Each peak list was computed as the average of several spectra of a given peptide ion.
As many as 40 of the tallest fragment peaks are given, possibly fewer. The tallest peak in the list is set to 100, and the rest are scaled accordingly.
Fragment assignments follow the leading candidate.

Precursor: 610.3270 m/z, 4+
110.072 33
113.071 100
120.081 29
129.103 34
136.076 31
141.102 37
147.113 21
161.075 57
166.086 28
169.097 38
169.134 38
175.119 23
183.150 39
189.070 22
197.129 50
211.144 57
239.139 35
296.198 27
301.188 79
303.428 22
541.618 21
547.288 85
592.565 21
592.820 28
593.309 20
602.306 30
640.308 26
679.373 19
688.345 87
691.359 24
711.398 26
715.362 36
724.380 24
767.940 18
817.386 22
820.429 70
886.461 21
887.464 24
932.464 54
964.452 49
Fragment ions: 175.119 y1 +R, 679.373 y5, 691.359 y18³⁺, 724.380 y19³⁺ +V, 592.565 y21⁴⁺ +PV, 169.097 b2 +AP, 141.102 a2, 110.072 immonium H, 136.076 immonium Y, 592.820 y21⁴⁺ iso1
Peptide: APVVTIM[Oxidation]GHVDHGKTSLLDYIR
Chance of being right: 0.60

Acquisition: This one is from Escherichia coli. Precursors were fragmented using HCD.